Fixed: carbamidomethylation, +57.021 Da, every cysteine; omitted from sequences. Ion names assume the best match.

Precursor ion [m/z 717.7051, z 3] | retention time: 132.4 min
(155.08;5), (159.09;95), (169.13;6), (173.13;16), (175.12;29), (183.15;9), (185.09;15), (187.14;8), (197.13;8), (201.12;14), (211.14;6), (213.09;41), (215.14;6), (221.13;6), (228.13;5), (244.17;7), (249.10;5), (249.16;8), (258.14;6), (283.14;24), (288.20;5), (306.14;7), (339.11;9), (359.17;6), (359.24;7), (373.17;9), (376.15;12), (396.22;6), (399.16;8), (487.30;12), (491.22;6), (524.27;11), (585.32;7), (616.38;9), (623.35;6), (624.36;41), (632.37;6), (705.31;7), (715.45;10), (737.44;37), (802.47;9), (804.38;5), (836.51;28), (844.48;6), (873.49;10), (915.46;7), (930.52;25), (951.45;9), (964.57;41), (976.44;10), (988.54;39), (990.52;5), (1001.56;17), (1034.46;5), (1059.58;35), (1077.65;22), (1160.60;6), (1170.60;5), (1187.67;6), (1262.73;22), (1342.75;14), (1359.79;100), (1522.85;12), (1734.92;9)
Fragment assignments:
y1 +R	175.12
y2 +I	288.20
y3 +A	359.24
y4 +Q	487.30
y5 +H	624.36
y6 +I	737.44
y7 +V	836.51
y8 +Q	964.57
y9 +L	1077.65
y11 +GQ	1262.73
y12 +P	1359.79
y13 +Y	1522.85
y15 +PD	1734.92
y11-17^2	623.35
y12-17	1342.75
b2-18	213.09
b3-18	399.16
int. PG	155.08
int. QV	228.13
int. PGQ	283.14
int. PDY	376.15
int. PGQL	396.22
W immonium	159.09
Sequences that fit: {"ETWPDYPGQLQVIHQAIR": 0.99}
Modified residues: none | Formula: C98H147N27O28 | Error: +1.2 ppm | Intensity explained: 59% | Bonds covered: 13 of 17 | From protein: Glycos_transf_1 domain-containing protein (A0A5K4F0U1) | Species: Schistosoma mansoni | Order not shown by the fragments: E1-W3, P4-D5, G8-Q9

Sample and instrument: Source species: Schistosoma mansoni. Adult worms perfused from mice at 45 days, fixed in RNAlater, microdissected; sonicated, RapiGest denaturation, reduction/alkylation, trypsin digestion; nano-LC-MS/MS DDA on Q Exactive HF, Orbitrap Fusion (CID/HCD) or Q Exactive (geLC). Experimental condition: material: male head; time: adult, 45 days after mouse infection; sex: male. The proteins were cleaved with trypsin.